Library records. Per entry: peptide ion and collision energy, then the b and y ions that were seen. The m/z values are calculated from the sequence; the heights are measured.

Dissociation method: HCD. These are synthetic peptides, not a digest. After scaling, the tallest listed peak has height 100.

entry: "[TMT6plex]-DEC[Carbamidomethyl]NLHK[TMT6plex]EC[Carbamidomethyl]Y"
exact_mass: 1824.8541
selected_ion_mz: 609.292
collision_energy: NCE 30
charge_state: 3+
masses: [182.081, 342.112, 345.197, 471.154, 474.240, 483.239, 499.732, 539.781, 634.270, 676.818, 678.361, 741.339, 742.882, 748.313, 828.412, 861.397, 965.471, 998.456]
heights: [8, 13, 24, 7, 22, 80, 59, 19, 24, 10, 46, 7, 17, 100, 93, 75, 51, 4]
ann: ["y_1", "y_2", "b_1", "y_3", "b_2", "y_5++", "b_6++", "y_6++", "b_3", "y_8++", "b_7++", "y_9++", "b_8++", "b_4", "y_4", "b_5", "y_5", "b_6"]

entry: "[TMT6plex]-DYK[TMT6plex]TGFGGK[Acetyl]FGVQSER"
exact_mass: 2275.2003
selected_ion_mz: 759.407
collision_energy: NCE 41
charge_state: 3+
masses: [175.119, 304.162, 345.197, 391.194, 433.263, 483.787, 508.260, 512.297, 519.252, 585.832, 614.342, 618.321, 642.853, 675.342, 727.906, 801.440, 822.410, 829.951, 865.518, 966.512, 992.516, 1049.537, 1051.552, 1106.559, 1253.627, 1284.699, 1310.649, 1411.696]
heights: [91, 19, 100, 17, 8, 7, 23, 15, 17, 11, 10, 8, 25, 30, 51, 13, 23, 18, 13, 9, 5, 10, 5, 19, 8, 3, 14, 14]
ann: ["y_1", "y_2", "b_1", "y_3", "b_3++", "b_4++", "b_2", "b_5++", "y_4", "b_6++", "b_7++", "y_5", "b_8++", "y_6", "b_9++", "b_10++", "y_7", "b_11++", "b_3", "y_15++", "y_8", "y_9", "b_15++", "y_10", "y_11", "b_8", "y_12", "y_13"]

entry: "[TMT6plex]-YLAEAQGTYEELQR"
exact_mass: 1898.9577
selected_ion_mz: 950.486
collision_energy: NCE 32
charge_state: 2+
masses: [175.119, 303.178, 393.234, 416.262, 506.318, 545.304, 577.355, 674.347, 706.397, 777.434, 905.493, 938.458, 962.514, 995.479, 1063.562, 1123.538, 1194.575, 1226.625, 1323.618, 1355.668, 1394.655, 1484.711, 1507.739, 1597.795, 1725.853]
heights: [44, 10, 100, 30, 70, 32, 46, 8, 70, 37, 36, 6, 12, 36, 25, 23, 53, 9, 33, 18, 56, 19, 54, 4, 10]
ann: ["y_1", "y_2", "b_1", "y_3", "b_2", "y_4", "b_3", "y_5", "b_4", "b_5", "b_6", "y_7", "b_7", "y_8", "b_8", "y_9", "y_10", "b_9", "y_11", "b_10", "y_12", "b_11", "y_13", "b_12", "b_13"]

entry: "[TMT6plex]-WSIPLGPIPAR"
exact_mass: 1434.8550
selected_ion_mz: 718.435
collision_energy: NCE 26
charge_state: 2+
masses: [175.119, 343.209, 416.250, 503.282, 553.346, 610.367, 616.366, 820.504, 826.502, 883.524, 933.588, 1020.620, 1093.661, 1261.751]
heights: [12, 14, 34, 23, 6, 8, 77, 100, 13, 11, 10, 52, 36, 10]
ann: ["y_1", "y_3", "b_1", "b_2", "y_5", "y_6", "b_3", "y_8", "b_5", "b_6", "y_9", "y_10", "b_8", "b_10"]

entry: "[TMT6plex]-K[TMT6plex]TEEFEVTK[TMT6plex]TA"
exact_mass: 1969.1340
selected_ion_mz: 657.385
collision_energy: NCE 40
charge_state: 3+
masses: [191.103, 294.218, 344.742, 409.263, 473.784, 547.318, 548.361, 587.428, 611.840, 649.408, 661.374, 711.898, 748.477, 817.518, 877.519, 946.561, 1024.588, 1093.629, 1153.630, 1222.672, 1282.673, 1321.740, 1383.720, 1422.788]
heights: [5, 10, 6, 37, 68, 29, 30, 10, 100, 48, 30, 12, 27, 7, 17, 12, 10, 6, 7, 17, 4, 8, 6, 6]
ann: ["y_2", "b_1++", "b_2++", "b_3++", "b_4++", "b_5++", "y_3", "b_1", "b_6++", "y_4", "b_7++", "b_8++", "y_5", "b_3", "y_6", "b_4", "y_7", "b_5", "y_8", "b_6", "y_9", "b_7", "y_10", "b_8"]

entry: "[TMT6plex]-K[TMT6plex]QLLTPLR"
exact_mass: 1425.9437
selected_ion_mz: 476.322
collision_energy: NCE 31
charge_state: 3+
masses: [175.119, 294.218, 358.247, 385.256, 414.789, 471.331, 486.303, 521.855, 570.381, 587.428, 599.388, 626.923, 712.472, 840.530, 941.655, 1042.703]
heights: [86, 20, 24, 8, 33, 35, 10, 100, 5, 2, 26, 50, 8, 11, 1, 3]
ann: ["y_1", "b_1++", "b_2++", "y_3", "b_3++", "b_4++", "y_4", "b_5++", "b_6++", "b_1", "y_5", "b_7++", "y_6", "y_7", "b_4", "b_5"]

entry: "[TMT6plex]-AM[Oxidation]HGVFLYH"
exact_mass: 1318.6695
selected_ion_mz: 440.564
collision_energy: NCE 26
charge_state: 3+
masses: [156.077, 293.154, 301.207, 319.140, 321.665, 371.199, 432.224, 436.724, 444.734, 448.243, 501.276, 579.293, 585.302, 642.323, 678.361, 735.382, 741.392, 888.460]
heights: [100, 15, 3, 14, 28, 23, 5, 2, 39, 10, 9, 15, 2, 2, 4, 9, 1, 1]
ann: ["y_1", "b_3++", "b_1", "y_2", "b_4++", "b_5++", "y_3", "y_7++", "b_6++", "b_2", "b_7++", "y_4", "b_3", "b_4", "y_5", "y_6", "b_5", "b_6"]

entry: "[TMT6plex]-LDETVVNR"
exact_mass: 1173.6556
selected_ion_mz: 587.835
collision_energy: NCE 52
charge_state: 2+
masses: [175.119, 289.162, 343.254, 388.230, 458.281, 487.299, 587.324, 688.371, 717.389, 787.440, 832.416]
heights: [84, 14, 26, 10, 100, 4, 85, 36, 10, 4, 2]
ann: ["y_1", "y_2", "b_1", "y_3", "b_2", "y_4", "b_3", "b_4", "y_6", "b_5", "y_7"]

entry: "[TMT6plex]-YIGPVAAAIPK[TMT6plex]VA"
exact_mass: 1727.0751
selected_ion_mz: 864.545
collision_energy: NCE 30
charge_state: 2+
masses: [393.234, 506.318, 546.381, 563.339, 643.434, 668.432, 756.518, 759.460, 770.487, 820.021, 827.555, 830.497, 898.592, 901.534, 969.629, 972.572, 1068.698, 1085.656, 1165.751, 1222.772, 1335.856]
heights: [44, 47, 1, 26, 100, 2, 13, 11, 27, 37, 12, 13, 12, 11, 9, 20, 1, 32, 12, 20, 9]
ann: ["b_1", "b_2", "y_3", "b_3", "y_4", "y_12++", "y_5", "b_5", "b_11++", "b_12++", "y_6", "b_6", "y_7", "b_7", "y_8", "b_8", "y_9", "b_9", "y_10", "y_11", "y_12"]

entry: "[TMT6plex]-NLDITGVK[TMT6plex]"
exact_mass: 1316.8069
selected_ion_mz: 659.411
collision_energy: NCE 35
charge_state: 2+
masses: [344.213, 376.276, 457.297, 475.344, 532.366, 572.324, 633.413, 685.408, 746.497, 786.456, 843.477, 861.524, 942.546, 974.608]
heights: [42, 41, 18, 9, 30, 100, 42, 23, 43, 16, 24, 23, 15, 15]
ann: ["b_1", "y_1", "b_2", "y_2", "y_3", "b_3", "y_4", "b_4", "y_5", "b_5", "b_6", "y_6", "b_7", "y_7"]

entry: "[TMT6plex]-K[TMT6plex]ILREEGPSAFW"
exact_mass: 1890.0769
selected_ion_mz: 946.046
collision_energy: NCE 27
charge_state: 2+
masses: [205.097, 352.166, 587.428, 607.287, 614.395, 642.906, 664.309, 691.432, 700.512, 734.948, 770.467, 813.596, 844.001, 969.697, 1078.495, 1098.740, 1191.579, 1227.782, 1284.804, 1304.663, 1468.889]
heights: [4, 7, 12, 4, 38, 7, 10, 3, 3, 14, 51, 4, 100, 2, 4, 4, 3, 13, 4, 5, 2]
ann: ["y_1", "y_2", "b_1", "y_5", "b_6++", "b_7++", "y_6", "b_8++", "b_2", "b_9++", "b_10++", "b_3", "b_11++", "b_4", "y_9", "b_5", "y_10", "b_6", "b_7", "y_11", "b_9"]

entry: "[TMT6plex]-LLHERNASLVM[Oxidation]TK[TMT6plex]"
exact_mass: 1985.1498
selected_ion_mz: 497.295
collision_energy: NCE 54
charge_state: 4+
masses: [293.518, 297.202, 331.533, 343.254, 361.724, 376.276, 418.759, 439.774, 456.338, 477.323, 496.796, 497.794, 532.314, 575.830, 593.397, 624.359, 722.440]
heights: [2, 22, 5, 62, 10, 100, 8, 18, 66, 56, 28, 6, 16, 15, 21, 2, 12]
ann: ["b_5+++", "b_3++", "b_6+++", "b_1", "b_4++", "y_1", "y_5++", "b_5++", "b_2", "y_2", "b_6++", "y_7++", "b_7++", "b_8++", "b_3", "y_3", "b_4"]

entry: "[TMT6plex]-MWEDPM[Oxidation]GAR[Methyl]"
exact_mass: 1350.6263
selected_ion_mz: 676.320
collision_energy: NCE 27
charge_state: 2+
masses: [361.211, 561.281, 676.308, 791.360]
heights: [1, 8, 100, 10]
ann: ["b_1", "y_5", "y_6", "b_4"]